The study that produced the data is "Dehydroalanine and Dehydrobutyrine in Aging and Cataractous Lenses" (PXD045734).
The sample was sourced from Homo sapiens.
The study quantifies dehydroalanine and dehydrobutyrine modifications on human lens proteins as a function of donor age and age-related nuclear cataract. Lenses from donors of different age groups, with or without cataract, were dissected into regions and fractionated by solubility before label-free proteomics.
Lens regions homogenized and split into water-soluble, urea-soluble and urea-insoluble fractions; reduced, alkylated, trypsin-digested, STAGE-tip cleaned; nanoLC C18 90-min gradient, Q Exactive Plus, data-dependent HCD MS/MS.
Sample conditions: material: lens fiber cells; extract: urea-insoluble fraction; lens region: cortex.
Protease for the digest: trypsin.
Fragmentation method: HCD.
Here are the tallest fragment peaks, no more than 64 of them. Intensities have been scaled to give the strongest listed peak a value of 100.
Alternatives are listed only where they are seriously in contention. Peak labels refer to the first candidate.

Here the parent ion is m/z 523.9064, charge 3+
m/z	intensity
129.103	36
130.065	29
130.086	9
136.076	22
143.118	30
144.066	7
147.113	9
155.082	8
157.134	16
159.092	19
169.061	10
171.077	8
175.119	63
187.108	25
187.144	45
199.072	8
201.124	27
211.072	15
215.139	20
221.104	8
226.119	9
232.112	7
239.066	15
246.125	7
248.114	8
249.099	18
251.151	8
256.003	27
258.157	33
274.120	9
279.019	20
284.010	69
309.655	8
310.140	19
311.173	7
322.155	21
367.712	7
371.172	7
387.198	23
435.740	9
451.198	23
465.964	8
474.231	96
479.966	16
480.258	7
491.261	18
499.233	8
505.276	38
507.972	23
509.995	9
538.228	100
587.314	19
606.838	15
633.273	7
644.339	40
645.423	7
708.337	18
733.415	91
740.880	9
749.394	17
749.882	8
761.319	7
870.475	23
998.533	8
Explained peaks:
175.119: y1 +R
322.155: y2 +M[Oxidation]
451.198: y3 +E
538.228: y4 +S
708.337: y6 +GL
226.119: b2 +[Carbamidomethyl]-AP
499.233: b4 +SW
761.319: b6 +FD
258.157: y2-CH4SO
387.198: y3-CH4SO
474.231: y4-CH4SO
587.314: y5-CH4SO
644.339: y6-CH4SO
159.092: immonium W
Candidate: [Carbamidomethyl]-APSWFDTGLSEM[Oxidation]R
Confidence in the match: 0.70
Close rivals: none of these, probability 0.30
Precursor neutral mass: 1568.697 Da